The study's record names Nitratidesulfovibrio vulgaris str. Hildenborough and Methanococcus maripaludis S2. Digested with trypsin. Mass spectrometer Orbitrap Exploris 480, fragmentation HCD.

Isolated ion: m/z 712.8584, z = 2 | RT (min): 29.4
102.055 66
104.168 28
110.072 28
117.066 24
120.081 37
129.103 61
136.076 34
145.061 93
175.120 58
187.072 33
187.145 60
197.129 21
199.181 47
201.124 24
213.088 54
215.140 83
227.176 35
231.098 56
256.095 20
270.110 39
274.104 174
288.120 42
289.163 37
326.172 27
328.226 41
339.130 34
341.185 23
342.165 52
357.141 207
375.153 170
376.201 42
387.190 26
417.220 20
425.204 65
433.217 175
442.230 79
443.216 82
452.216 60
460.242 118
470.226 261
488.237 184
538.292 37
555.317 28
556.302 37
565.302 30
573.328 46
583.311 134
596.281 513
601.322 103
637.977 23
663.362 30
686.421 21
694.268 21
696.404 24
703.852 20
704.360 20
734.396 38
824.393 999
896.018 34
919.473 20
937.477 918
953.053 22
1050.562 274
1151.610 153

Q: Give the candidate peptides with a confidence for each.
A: SGETLLLDYGSGGR
Match confidence: almost certain

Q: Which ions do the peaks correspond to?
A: 102.055 = Imm-E; 117.066 = a2+; 136.076 = Imm-Y; 145.061 = b2+; 175.120 = y1+; 187.072 = internal GE; 187.145 = internal TL-CO; 197.129 = internal TL-H2O; 199.181 = internal LL-CO; 213.088 = internal ET-H2O; 215.140 = internal TL; 227.176 = internal LL; 231.098 = internal ET; 256.095 = b3-H2O+; 270.110 = internal GET-H2O; 274.104 = b3+; 288.120 = internal GET; 289.163 = y3+; 328.226 = internal TLL; 357.141 = b4-H2O+; 375.153 = b4+; 433.217 = y5+; 460.242 = y9-H2O++; 470.226 = b5-H2O+; 488.237 = b5+; 573.328 = a6+; 583.311 = b6-H2O+; 596.281 = y6+; 601.322 = b6+; 703.852 = p-H2O++; 704.360 = p-H2O++ iso1; 824.393 = y8+; 919.473 = y9-H2O+; 937.477 = y9+; 1050.562 = y10+; 1151.610 = y11+

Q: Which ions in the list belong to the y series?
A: y1, y3, y5, y6, y8, y9, y10 and y11.